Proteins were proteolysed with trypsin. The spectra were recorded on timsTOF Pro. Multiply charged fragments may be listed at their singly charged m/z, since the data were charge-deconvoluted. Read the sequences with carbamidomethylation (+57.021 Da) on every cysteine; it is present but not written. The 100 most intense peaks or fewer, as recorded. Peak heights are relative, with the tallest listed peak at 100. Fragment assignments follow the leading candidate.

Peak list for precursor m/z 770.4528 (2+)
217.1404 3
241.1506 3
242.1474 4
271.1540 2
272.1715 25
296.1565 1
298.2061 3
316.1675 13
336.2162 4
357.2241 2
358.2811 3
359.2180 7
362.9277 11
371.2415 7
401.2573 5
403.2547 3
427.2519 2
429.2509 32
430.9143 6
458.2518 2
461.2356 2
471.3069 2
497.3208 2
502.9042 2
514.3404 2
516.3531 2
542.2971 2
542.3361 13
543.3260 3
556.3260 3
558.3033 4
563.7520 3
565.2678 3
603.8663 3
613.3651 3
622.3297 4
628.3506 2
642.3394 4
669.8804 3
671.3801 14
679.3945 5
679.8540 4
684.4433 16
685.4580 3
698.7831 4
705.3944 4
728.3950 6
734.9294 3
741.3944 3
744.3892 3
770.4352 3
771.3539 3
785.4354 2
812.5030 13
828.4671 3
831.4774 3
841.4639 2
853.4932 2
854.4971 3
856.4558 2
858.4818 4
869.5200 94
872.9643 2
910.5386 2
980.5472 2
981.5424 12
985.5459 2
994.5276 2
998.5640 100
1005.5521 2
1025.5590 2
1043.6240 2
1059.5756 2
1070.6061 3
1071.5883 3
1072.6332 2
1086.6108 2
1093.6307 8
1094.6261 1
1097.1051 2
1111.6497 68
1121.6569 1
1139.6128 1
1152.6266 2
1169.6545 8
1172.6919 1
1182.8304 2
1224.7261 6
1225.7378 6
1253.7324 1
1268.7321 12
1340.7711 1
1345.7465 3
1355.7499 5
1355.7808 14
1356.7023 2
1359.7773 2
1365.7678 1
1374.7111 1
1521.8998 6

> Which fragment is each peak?
272.17 = y2 +PR, 371.24 = y3 +V, 684.44 = y5 +K[hydroxyisobutyryl]V, 812.50 = y6 +Q, 869.52 = y7 +G, 998.56 = y8 +E, 1111.65 = y9 +L, 556.33 = y9^2+, 1224.73 = y10 +L, 1355.78 = y11 +M, 734.93 = y12^2+ +I, 316.17 = b3 +AIM, 429.25 = b4 +L, 542.34 = b5 +L, 671.38 = b6 +E, 728.40 = b7 +G, 856.46 = b8 +Q, 1070.61 = b9 +K[hydroxyisobutyryl], 1169.65 = b10 +V, 1268.73 = b11 +V, 1365.77 = b12 +P, 980.55 = y8-18, 981.54 = y8-17, 1093.63 = y9-18, 603.87 = y10-18^2+, 669.88 = y11-17^2+, 1152.63 = b10-17, 401.26 = a4, 514.34 = a5, 828.47 = a8, 1094.63 = y9-18 isotope, 1225.74 = y10 isotope

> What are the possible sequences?
AIMLLEGQK[hydroxyisobutyryl]VVPR
Confidence: 0.90

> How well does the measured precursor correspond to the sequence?
The deviation from the calculated m/z of 770.4500 is +3.6 ppm.

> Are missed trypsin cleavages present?
Count: 0.

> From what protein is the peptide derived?
Epimerase family protein SDR39U1 (Sdr39u1, Q5M8N4), residues 258 to 270.

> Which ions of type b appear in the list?
b3, b4, b5, b6, b7, b8, b9, b10, b11 and b12.